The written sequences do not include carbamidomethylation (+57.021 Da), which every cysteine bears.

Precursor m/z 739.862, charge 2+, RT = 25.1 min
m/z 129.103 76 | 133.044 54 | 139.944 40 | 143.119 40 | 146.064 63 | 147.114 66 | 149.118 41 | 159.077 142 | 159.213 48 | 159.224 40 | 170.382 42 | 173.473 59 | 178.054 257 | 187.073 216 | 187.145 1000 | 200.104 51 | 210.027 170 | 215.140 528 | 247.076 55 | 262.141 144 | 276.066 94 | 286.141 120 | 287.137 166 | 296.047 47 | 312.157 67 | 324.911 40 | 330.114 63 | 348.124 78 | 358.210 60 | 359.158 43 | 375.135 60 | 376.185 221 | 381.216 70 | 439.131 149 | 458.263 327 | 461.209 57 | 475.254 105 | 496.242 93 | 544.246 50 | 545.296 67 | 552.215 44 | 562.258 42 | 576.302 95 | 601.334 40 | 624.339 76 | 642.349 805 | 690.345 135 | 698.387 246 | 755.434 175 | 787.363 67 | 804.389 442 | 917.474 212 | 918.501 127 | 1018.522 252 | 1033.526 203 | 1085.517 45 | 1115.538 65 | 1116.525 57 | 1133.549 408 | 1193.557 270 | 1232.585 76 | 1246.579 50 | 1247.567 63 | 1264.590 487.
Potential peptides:
1. TLMDTINNTVNDK - 99%
Mods: none | Calculated mass: 1477.7083 Da | Bond coverage: 11 of 12 | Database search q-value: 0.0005 | Observed mass: 1477.709 Da | Order taken from the database: T1-L2
Peaks accounted for: 129.103: y1-H2O, 147.114: y1, 187.145: a2, 215.140: b2, 247.076: int(MD), 262.141: y2, 330.114: int(MDT-H2O), 348.124: int(MDT), 359.158: y3-NH3, 376.185: y3, 461.209: b4, 475.254: y4, 544.246: b5-H2O, 562.258: b5, 576.302: y5, 690.345: y6, 787.363: y7-NH3, 804.389: y7, 917.474: y8, 1018.522: y9, 1115.538: y10-H2O, 1116.525: y10-NH3, 1133.549: y10, 1246.579: y11-H2O, 1247.567: y11-NH3, 1264.590: y11
Another precursor seems to contribute: TGQVAGAALDVFEEEPPKDNK (3+, m/z 739.03): 159.077: b2, 287.137: b3, 601.334: y5, 698.387: y6, 1085.517: y9, 1232.585: y10

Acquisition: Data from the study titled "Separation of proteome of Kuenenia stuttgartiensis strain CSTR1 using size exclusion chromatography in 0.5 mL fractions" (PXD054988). organism=Candidatus Kuenenia stuttgartensis. Conditions of this sample: run type: fraction series; strain: CSTR1; material: cell extract; extract: size exclusion fraction F17 (0.5 mL); fraction: F17. Enzymatic digestion was performed using trypsin. Instrument and fragmentation method: Orbitrap Fusion, HCD.